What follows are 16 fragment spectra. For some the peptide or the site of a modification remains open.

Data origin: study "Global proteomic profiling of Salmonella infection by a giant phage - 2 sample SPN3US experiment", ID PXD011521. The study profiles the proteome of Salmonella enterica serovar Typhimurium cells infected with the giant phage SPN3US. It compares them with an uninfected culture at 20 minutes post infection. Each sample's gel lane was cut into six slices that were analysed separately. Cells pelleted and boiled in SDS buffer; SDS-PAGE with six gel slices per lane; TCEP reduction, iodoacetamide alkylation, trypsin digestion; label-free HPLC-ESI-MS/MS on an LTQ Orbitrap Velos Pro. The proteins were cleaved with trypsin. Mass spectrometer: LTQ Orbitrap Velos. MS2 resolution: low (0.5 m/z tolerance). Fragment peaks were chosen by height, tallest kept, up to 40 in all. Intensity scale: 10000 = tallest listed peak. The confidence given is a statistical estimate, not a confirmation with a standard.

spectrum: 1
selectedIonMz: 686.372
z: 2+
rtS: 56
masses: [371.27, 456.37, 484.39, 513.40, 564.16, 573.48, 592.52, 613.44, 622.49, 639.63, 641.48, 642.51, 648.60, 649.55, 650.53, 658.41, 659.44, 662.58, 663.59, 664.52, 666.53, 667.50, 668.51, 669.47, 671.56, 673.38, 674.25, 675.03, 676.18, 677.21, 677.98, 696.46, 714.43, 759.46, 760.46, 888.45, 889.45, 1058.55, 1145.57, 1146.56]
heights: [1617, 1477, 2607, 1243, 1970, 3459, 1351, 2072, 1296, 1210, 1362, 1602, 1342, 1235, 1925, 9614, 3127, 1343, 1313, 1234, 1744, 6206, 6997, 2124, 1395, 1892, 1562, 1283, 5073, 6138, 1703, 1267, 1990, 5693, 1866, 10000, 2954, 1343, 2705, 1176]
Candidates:
* LLSGIETPSGELR	0.99
Mods: none
Neutral mass: 1370.729 Da
Annotation: 658.41 y6, 759.46 y7, 888.45 y8, 1058.55 y10, 1145.57 y11, 573.48 y11^2+, 371.27 b4, 484.39 b5, 613.44 b6, 714.43 b7, 696.46 b7-H2O, 456.37 a5, 677.21 precursor-H2O^2+, 659.44 y6 13C, 760.46 y7 13C, 889.45 y8 13C, 1146.56 y11 13C

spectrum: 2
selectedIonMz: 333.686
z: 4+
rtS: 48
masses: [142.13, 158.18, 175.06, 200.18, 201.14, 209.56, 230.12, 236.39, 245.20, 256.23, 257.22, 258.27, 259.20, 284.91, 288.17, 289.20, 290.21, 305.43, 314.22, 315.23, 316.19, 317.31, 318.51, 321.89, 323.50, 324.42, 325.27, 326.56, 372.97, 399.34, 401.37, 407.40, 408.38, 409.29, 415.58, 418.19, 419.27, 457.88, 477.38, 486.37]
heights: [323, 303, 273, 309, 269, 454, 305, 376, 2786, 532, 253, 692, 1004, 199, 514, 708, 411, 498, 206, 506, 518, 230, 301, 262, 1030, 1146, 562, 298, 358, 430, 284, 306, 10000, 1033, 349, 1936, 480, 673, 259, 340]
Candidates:
* SKSDVFHLGLTK	0.98
Mods: none
Neutral mass: 1330.715 Da
Annotation: 408.38 y7^2+, 259.20 b5^2+, 418.19 y4 or b4

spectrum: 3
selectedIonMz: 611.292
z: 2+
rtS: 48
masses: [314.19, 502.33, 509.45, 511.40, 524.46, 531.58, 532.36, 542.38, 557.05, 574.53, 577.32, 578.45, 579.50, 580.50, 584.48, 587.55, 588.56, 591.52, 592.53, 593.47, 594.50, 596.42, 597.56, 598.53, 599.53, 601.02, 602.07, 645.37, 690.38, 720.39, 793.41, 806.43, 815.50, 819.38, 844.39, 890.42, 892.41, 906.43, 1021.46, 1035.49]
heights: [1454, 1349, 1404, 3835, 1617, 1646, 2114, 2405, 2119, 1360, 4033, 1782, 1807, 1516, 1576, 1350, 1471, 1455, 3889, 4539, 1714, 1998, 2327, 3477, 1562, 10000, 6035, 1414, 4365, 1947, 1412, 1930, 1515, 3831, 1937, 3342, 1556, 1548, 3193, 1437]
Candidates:
* VTMAELDDATR	0.99
Mods: none
Neutral mass: 1220.569 Da
Annotation: 577.32 y5, 690.38 y6, 819.38 y7, 890.42 y8, 1021.46 y9, 511.40 y9^2+, 532.36 b5, 645.37 b6, 314.19 b3-H2O, 578.45 y5 13C

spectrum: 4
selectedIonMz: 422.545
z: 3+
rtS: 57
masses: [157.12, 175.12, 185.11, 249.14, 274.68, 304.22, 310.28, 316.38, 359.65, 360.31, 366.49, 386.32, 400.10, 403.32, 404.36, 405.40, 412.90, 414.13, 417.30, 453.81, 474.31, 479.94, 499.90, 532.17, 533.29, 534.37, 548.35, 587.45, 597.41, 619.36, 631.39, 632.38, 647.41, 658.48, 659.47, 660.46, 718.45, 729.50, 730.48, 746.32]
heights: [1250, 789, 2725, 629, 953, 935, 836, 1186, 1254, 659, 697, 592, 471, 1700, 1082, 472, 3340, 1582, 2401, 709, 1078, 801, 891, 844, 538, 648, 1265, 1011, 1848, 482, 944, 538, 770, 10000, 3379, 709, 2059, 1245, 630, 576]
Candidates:
* ATDFVLAMGQGR	0.99
Mods: none
Neutral mass: 1264.613 Da
Annotation: 175.12 y1, 360.31 y3, 417.30 y4, 548.35 y5, 274.68 y5^2+, 619.36 y6, 310.28 y6^2+, 534.37 b5, 647.41 b6, 718.45 b7, 359.65 b7^2+, 453.81 b9^2+, 157.12 y1-H2O

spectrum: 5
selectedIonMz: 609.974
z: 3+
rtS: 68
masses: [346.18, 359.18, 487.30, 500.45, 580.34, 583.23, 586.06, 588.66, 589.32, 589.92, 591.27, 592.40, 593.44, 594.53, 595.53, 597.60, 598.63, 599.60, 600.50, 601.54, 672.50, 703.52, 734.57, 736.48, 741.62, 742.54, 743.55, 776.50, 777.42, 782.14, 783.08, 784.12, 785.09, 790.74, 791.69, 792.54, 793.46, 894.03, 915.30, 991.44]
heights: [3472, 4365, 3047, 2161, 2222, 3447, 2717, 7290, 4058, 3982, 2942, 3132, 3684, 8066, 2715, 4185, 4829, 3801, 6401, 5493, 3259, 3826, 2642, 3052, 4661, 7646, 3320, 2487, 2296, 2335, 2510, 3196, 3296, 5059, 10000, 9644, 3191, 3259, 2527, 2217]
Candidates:
* FVTDLSQPVSVYM[+15.9949]TPK	0.60
* something else	0.40
Neutral mass: 1826.900 Da
Annotation: 583.23 y10^2+, 791.69 y14^2+, 742.54 b13^2+

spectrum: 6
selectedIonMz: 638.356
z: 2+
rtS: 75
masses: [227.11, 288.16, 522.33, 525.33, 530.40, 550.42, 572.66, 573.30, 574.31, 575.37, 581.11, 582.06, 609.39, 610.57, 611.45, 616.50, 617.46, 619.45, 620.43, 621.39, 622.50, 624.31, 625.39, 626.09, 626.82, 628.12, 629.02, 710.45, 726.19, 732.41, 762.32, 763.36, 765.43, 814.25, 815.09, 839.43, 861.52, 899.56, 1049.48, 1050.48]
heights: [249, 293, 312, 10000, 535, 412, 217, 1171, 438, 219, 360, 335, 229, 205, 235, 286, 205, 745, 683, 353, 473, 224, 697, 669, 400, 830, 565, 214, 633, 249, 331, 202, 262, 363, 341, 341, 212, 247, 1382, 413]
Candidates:
* ILPLIC[+57.0215]YDLR	0.50
* ILPLLC[+57.0215]YDLR	0.50
I/L variants: identical fragment masses.
Neutral mass: 1274.697 Da
Annotation under the best match: 288.16 y2, 726.19 y5, 839.43 y6, 1049.48 y8, 525.33 y8^2+, 227.11 b2, 550.42 b5, 710.45 b6, 522.33 a5, 573.30 y9-H2O^2+ or y9-NH3^2+, 1050.48 y8 13C

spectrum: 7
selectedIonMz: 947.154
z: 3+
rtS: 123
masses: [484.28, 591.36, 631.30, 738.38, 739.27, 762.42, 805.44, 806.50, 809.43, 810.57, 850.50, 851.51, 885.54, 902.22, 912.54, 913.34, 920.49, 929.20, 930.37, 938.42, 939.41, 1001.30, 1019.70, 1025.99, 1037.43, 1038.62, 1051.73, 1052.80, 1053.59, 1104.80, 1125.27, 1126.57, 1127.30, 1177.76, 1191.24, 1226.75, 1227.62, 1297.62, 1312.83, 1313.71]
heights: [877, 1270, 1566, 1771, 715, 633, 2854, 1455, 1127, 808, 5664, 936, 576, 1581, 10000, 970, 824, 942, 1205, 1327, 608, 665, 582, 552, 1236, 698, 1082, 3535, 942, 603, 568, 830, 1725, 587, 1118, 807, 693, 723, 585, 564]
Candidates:
* IAQM[+15.9949]VFVPVVQAEFNLVEAFDATER	0.90
Mods: oxidation on M4
Neutral mass: 2838.440 Da
Annotation: 591.36 y5, 738.38 y6, 809.43 y7, 938.42 y8, 1037.43 y9, 805.44 b7, 902.22 b16^2+, 1051.73 b19^2+, 1125.27 b20^2+, 885.54 b8-NH3, 739.27 y6 13C, 939.41 y8 13C, 1038.62 y9 13C

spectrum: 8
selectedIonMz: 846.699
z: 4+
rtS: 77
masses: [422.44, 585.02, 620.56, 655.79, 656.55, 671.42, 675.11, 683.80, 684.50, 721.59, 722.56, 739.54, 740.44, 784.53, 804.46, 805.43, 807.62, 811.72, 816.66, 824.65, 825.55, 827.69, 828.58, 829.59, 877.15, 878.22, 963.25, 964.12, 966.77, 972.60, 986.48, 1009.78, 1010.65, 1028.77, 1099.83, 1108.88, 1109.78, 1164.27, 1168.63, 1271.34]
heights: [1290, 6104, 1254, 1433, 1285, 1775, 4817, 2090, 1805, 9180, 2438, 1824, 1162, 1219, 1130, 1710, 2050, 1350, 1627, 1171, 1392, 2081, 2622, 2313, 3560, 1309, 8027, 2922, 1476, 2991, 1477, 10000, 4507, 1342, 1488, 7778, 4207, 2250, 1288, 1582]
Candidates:
* KRPEQPALATFAMPDVPPAPTPVEPAVSVATAK	0.90
Mods: none
Neutral mass: 3382.767 Da
Annotation: 675.11 y7, 422.44 y9^2+, 972.60 y10, 1168.63 y12, 816.66 y17^2+, 620.56 b11^2+, 721.59 b13^2+, 827.69 b15^2+, 877.15 b16^2+, 1009.78 b19^2+, 1108.88 b21^2+, 739.54 b21^3+, 1271.34 b24^2+, 825.55 y9-H2O, 963.25 y20-H2O^2+, 1028.77 y21-H2O^2+, 1099.83 b21-H2O^2+, 585.02 y12^2+ or b16^3+, 807.62 b7 or y17-H2O^2+

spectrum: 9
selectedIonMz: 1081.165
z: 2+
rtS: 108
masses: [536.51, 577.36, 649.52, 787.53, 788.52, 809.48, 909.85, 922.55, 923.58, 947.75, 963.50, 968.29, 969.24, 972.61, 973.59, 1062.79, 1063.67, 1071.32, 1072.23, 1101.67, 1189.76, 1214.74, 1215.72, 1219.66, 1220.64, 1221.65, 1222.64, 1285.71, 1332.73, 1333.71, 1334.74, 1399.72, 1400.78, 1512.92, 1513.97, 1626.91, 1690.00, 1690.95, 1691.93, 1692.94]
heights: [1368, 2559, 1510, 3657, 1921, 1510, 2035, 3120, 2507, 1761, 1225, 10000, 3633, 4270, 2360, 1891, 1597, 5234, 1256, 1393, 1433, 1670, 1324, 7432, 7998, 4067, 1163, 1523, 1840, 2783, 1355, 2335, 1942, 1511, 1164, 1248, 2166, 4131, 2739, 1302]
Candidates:
* LIPLVILNALEGKPLPIYGK	0.99
Mods: none
Neutral mass: 2160.315 Da
Annotation: 577.36 y5, 787.53 y7, 972.61 y9, 1101.67 y10, 1214.74 y11, 1285.71 y12, 1399.72 y13, 1512.92 y14, 968.29 y18^2+, 536.51 b5, 649.52 b6, 947.75 b9, 1189.76 b11, 788.52 y7 13C, 973.59 y9 13C, 1215.72 y11 13C, 1400.78 y13 13C, 1513.97 y14 13C

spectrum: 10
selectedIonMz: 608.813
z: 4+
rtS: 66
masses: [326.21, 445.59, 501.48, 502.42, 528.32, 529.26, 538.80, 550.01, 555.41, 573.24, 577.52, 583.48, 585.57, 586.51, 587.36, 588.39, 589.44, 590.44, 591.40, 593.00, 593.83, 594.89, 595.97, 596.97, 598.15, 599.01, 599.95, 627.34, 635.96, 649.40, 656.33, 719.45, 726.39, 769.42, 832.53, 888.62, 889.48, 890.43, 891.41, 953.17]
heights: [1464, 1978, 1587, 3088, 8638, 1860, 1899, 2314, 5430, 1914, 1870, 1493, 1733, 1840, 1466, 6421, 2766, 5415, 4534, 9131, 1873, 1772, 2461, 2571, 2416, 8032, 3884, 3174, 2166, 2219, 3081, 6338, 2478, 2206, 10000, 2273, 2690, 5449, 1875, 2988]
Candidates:
* HYGLTPLGHFTVNPEIQPGAQR	0.90
Mods: none
Neutral mass: 2431.223 Da
Annotation: 528.32 y5, 656.33 y6, 769.42 y7, 719.45 b13^2+, 832.53 b15^2+, 593.00 b16^3+, 953.17 b17^2+, 635.96 b17^3+, 595.97 y11-H2O^2+, 555.41 b15^3+ or y10^2+, 529.26 y5 13C

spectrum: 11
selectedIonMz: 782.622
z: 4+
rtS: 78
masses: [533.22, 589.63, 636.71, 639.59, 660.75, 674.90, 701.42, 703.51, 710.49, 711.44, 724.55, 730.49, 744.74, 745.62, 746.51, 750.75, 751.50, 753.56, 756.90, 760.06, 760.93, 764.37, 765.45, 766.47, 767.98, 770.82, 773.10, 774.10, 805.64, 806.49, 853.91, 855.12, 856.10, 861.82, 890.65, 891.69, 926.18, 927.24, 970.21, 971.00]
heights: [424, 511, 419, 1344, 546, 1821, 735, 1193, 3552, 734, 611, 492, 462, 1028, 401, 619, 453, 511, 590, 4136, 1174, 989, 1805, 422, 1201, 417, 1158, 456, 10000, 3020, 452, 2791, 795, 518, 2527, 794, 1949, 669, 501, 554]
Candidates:
* FADSEASFHDAVAAVGFPC[+57.0215]IVKPVM[+15.9949]SSSGK	0.90
Mods: carbamidomethylation on C19 and oxidation on M25
Neutral mass: 3126.459 Da
Annotation: 703.51 y13^2+, 805.64 y15^2+, 855.12 y16^2+, 890.65 y17^2+, 926.18 y18^2+, 639.59 b12^2+, 674.90 b13^2+, 710.49 b14^2+, 760.06 b15^2+

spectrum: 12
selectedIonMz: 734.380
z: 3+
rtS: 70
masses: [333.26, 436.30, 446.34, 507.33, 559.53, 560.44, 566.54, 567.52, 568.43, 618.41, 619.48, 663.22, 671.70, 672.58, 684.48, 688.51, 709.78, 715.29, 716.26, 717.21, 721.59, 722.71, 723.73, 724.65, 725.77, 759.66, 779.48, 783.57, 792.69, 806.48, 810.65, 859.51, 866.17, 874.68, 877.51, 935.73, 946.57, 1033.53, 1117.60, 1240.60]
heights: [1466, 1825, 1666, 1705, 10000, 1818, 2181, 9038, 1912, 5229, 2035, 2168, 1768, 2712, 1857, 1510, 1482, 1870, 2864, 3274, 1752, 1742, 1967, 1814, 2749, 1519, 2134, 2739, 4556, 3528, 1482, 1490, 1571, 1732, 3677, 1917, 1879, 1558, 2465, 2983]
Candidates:
* VAAASAGGVVGSLSQSQLGDLGEK	0.90
Mods: none
Neutral mass: 2200.118 Da
Annotation: 333.26 y3, 446.34 y4, 618.41 y6, 859.51 y8, 946.57 y9, 709.78 y14^2+, 759.66 y15^2+, 866.17 y18^2+, 684.48 b9, 783.57 b10, 792.69 b18^2+, 567.52 b8-H2O, 663.22 b16-H2O^2+, 568.43 b8-H2O 13C, 619.48 y6 13C

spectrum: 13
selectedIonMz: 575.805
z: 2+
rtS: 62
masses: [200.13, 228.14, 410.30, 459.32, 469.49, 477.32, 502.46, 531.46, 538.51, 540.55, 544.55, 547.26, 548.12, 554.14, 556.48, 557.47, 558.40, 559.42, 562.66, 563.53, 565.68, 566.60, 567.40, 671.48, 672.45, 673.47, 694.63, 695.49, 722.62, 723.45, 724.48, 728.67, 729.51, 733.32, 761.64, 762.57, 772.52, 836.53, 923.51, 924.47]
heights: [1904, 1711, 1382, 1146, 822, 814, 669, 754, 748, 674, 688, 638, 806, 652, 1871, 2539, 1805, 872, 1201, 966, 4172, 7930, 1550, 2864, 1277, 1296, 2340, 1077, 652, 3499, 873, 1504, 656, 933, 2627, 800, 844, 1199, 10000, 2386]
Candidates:
* NISIFNIDSK	0.90
Mods: none
Neutral mass: 1149.595 Da
Annotation: 723.45 y6, 836.53 y7, 923.51 y8, 228.14 b2, 410.30 b4-H2O, 557.47 b5-H2O, 671.48 b6-H2O, 200.13 a2, 547.26 a5, 566.60 precursor-H2O^2+, 672.45 b6-H2O 13C, 724.48 y6 13C, 924.47 y8 13C

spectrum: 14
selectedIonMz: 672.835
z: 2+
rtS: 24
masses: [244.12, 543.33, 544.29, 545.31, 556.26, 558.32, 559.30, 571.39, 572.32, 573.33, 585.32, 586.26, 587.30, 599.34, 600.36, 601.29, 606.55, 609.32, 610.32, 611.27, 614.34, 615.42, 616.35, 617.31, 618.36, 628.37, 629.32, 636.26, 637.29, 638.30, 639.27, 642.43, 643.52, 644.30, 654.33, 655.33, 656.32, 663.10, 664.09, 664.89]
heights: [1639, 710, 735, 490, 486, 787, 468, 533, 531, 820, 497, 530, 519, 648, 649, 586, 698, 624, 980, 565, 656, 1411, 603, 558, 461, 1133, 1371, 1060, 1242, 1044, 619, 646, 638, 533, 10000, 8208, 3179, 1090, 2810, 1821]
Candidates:
* DQVNKELENQK	0.90
Mods: none
Neutral mass: 1343.655 Da
Annotation: 615.42 y10^2+, 244.12 b2, 585.32 b5, 614.34 y5-NH3, 664.09 precursor-H2O^2+

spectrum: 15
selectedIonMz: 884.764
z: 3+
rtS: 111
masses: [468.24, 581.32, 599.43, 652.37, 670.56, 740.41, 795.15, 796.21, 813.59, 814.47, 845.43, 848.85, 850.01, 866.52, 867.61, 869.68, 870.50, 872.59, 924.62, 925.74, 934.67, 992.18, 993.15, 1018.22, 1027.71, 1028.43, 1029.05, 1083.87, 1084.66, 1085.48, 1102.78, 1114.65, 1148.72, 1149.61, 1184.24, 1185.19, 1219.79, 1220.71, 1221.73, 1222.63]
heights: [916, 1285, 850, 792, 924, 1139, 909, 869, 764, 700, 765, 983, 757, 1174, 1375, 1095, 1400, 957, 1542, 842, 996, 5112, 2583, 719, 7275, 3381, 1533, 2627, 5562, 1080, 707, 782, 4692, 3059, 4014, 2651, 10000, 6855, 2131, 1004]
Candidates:
* TLAAELADEFLAIYNANHLDEYR	0.90
Mods: none
Neutral mass: 2651.270 Da
Annotation: 934.67 y15^2+, 992.18 y16^2+, 1027.71 y17^2+, 1083.87 y18^2+, 1148.72 y19^2+, 1184.24 y20^2+, 1219.79 y21^2+, 813.59 y21^3+, 599.43 b6, 670.56 b7, 1114.65 y9-NH3, 468.24 b5-H2O, 581.32 b6-H2O, 652.37 b7-H2O

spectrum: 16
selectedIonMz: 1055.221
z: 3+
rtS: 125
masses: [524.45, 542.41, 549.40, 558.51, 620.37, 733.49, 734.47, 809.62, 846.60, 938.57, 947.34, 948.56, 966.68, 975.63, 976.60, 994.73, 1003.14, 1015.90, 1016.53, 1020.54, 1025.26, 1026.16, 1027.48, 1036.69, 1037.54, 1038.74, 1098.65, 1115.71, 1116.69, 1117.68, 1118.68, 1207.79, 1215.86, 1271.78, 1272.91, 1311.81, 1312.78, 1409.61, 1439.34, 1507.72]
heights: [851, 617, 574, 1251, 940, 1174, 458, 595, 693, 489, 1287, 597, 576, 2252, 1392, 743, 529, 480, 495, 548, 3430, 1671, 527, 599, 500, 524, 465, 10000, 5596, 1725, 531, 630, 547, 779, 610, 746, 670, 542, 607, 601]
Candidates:
* LLLTTPGINAASGEYEDFGVPATILANFLR	0.90
Mods: none
Neutral mass: 3162.641 Da
Annotation: 549.40 y4, 620.37 y5, 733.49 y6, 846.60 y7, 1115.71 y10, 558.51 y10^2+, 1271.78 y12, 1311.81 y25^2+, 542.41 b5, 809.62 b8, 994.73 b10, 947.34 b18^2+, 975.63 b19^2+, 1025.26 b20^2+, 1098.65 y10-NH3, 524.45 b5-H2O, 734.47 y6 13C, 1116.69 y10 13C